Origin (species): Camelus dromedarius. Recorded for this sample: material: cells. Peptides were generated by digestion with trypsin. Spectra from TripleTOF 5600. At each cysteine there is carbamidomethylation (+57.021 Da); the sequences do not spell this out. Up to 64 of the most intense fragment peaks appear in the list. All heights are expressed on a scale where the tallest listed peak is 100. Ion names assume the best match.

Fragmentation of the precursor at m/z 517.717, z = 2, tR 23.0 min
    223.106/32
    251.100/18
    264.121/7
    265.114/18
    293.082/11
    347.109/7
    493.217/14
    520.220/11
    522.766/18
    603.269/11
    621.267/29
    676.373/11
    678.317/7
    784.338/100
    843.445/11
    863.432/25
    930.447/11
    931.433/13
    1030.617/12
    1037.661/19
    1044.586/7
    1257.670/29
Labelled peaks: 493.22 [y3 +CWK], 621.27 [y4 +Q], 784.34 [y5 +Y], 251.10 [b2 +SY], 603.27 [y4-H2O], 223.11 [a2]
Interpretation: SYYQCWK
Probability: 98%
Competing matches: none
PTMs: only the fixed ones
Formula: C48H63N11O13S
Theoretical neutral mass: 1033.4328 Da
Matched intensity: 48%
Cleavages seen: 3 of 6
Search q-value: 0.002
Protein match: CD59 glycoprotein (Cadr_000014747, A0A5N4DN04)
Location: 64-70